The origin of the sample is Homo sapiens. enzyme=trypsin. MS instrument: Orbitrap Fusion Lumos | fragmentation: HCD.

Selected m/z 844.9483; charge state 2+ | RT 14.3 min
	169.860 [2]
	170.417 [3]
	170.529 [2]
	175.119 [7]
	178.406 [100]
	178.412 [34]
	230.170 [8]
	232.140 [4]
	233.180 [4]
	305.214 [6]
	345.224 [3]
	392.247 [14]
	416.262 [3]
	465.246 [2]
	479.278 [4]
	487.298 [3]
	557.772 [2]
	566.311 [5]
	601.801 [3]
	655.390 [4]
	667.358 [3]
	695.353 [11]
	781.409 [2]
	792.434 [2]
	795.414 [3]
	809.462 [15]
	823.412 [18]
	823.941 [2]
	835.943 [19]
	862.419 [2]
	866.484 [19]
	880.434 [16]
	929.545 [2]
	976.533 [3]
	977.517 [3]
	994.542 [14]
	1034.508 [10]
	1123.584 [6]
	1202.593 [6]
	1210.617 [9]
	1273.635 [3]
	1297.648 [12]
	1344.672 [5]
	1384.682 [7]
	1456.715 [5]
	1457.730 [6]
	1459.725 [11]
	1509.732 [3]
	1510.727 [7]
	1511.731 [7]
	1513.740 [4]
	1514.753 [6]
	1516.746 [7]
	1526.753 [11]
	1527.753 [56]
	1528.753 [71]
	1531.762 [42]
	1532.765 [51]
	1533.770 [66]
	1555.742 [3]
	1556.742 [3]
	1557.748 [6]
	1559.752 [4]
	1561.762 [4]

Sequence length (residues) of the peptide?
Number of residues: 15.

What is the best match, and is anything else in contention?
(+304.21)-SSSEQGPGPAAALGR
How sure: almost certain

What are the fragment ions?
y1 175.119; y2 232.140; whole tag 305.214; y3 345.224; b1 392.247; y4 416.262; internal PGPAAA 465.246; b2 479.278; y5 487.298; b3 566.311; y7 655.390; a4 667.358; b4 695.353; y9-NH3 792.434; a5 795.414; y9 809.462; b5 823.412; precursor-H2O++ 835.943; b6-H2O 862.419; y10 866.484; b6 880.434; y11-NH3 977.517; y11 994.542; b8 1034.508; y12 1123.584; b10 1202.593; y13 1210.617; b11 1273.635; y14 1297.648; b12 1344.672

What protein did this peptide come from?
DNL-type zinc finger protein (DNLZ, Q5SXM8), residues 49 to 63.

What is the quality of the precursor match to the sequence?
The m/z calculates to 844.9480, so the error is +0.4 ppm.

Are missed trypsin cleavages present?
No, none.